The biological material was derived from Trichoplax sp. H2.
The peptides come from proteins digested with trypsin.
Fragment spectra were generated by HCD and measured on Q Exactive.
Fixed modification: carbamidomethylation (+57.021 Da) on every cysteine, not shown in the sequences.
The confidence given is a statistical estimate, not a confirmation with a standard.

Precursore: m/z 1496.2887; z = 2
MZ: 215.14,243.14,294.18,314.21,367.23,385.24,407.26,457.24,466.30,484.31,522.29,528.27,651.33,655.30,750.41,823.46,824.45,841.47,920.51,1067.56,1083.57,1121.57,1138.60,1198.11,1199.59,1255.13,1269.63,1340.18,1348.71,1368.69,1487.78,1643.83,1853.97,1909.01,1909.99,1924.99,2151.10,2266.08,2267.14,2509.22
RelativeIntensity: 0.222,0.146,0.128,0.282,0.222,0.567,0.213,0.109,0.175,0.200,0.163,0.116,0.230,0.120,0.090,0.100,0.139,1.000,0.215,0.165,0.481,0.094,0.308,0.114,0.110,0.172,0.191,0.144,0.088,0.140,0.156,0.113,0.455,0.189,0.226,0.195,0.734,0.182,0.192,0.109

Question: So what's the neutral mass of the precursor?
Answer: (m/z − 1.00728) × 2 = 2990.563 Da.

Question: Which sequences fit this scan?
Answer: TIVAVNKDPEAPIFQVADYGLVEDLFK 99%

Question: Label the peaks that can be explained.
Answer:
| m/z | ion |
|---|---|
| 841.47 | b8 |
| 2151.10 | y19 |
| 385.24 | b4 |
| 1083.57 | y9 |
| 1853.97 | y16 |
| 1138.60 | b11 |
| 314.21 | b3 |
| 651.33 | y5 |
| 215.14 | b2 |
| 367.23 | b4-H2O |
| 920.51 | y8 |
| 407.26 | y3 |
| 484.31 | b5 |
| 1924.99 | y17 |
| 1269.63 | y11 |
| 1909.01 | b18 |
| 466.30 | b5-H2O |
| 1067.56 | b10 |
| 522.29 | y4 |
| 1487.78 | precursor-NH3++ |
| 243.14 | NK internal |
| 1368.69 | y12 |
| 824.45 | b8-NH3 |
| 294.18 | y2 |
| 1643.83 | y14 |
| 457.24 | VNKD internal |
| 823.46 | b8-H2O |
| 750.41 | y6 |

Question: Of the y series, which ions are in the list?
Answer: y2, y3, y4, y5, y6, y8, y9, y11, y12, y14, y16, y17 and y19.

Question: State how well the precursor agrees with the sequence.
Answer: The deviation from the calculated m/z of 1496.2893 is -0.4 ppm.

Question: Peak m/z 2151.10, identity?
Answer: It is y19 at m/z 2151.10: the last 19 residues (PEAPIFQVADYGLVEDLFK), charge 1+.

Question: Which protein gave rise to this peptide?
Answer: Electron transfer flavoprotein subunit alpha (TRIADDRAFT_63743, B3RRS3, Trichoplax adhaerens), residues 302 to 328.